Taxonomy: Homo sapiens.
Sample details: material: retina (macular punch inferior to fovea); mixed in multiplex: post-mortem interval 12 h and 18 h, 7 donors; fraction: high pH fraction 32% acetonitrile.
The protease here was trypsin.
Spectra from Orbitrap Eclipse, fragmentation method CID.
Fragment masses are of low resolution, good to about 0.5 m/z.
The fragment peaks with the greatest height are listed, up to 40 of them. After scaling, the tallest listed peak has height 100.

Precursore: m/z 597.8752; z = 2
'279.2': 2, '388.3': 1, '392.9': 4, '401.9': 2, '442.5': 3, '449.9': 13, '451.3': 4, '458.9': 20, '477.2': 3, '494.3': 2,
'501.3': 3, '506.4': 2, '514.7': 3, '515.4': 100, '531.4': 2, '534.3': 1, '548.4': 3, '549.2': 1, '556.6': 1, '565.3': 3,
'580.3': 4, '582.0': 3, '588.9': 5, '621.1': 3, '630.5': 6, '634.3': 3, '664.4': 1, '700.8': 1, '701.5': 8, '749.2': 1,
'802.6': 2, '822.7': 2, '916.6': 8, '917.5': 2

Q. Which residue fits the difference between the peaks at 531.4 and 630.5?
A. Difference 99.1, in line with valine (V) (residue mass 99.1).

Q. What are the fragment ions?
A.
279.2 y2 +LF
565.3 y5 +ATN
531.4 b2 +(tmtpro)-IL
630.5 b3 +V
701.5 b4 +A
802.6 b5 +T
916.6 b6 +N
477.2 y4-17
548.4 y5-17
588.9 prec-18(2+)
549.2 y5-17 isotope
917.5 b6 isotope

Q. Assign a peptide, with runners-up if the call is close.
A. (tmtpro)-ILVATNLF (high)

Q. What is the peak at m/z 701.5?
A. The identity of the m/z 701.5 peak is b4: the first 4 residues (ILVA), charge 1+.

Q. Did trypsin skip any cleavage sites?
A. Zero.

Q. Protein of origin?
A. ATP-dependent RNA helicase DDX39A (DDX39A, O00148), residues 339 to 346; it is shared, with other genes numbering 1.